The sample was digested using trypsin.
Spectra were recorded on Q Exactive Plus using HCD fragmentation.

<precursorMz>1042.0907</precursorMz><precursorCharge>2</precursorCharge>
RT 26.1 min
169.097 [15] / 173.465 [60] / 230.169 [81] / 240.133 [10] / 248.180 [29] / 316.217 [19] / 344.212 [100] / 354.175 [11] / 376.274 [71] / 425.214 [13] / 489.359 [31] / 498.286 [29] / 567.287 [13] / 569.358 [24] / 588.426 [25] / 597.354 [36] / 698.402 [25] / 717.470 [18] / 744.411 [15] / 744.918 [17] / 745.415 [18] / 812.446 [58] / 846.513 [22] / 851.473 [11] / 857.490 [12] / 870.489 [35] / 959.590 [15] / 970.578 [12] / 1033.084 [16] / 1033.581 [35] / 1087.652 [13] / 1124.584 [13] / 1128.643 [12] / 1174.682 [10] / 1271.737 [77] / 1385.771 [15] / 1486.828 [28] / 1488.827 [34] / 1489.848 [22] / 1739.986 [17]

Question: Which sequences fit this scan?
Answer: [TMT6plex]-NPGVTNPSGAIEEVIK[TMT6plex]
Conf.: almost certain

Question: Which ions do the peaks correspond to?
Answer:
  230.169 tag ion
  316.217 a1
  344.212 b1
  376.274 y1
  489.359 y2
  498.286 b3
  569.358 a4
  588.426 y3
  597.354 b4
  698.402 b5
  717.470 y4
  812.446 b6
  846.513 y5
  870.489 y15++
  959.590 y6
  1033.084 precursor-H2O++
  1033.581 precursor-NH3++
  1087.652 y8
  1124.584 b10
  1174.682 y9
  1271.737 y10
  1385.771 y11
  1486.828 y12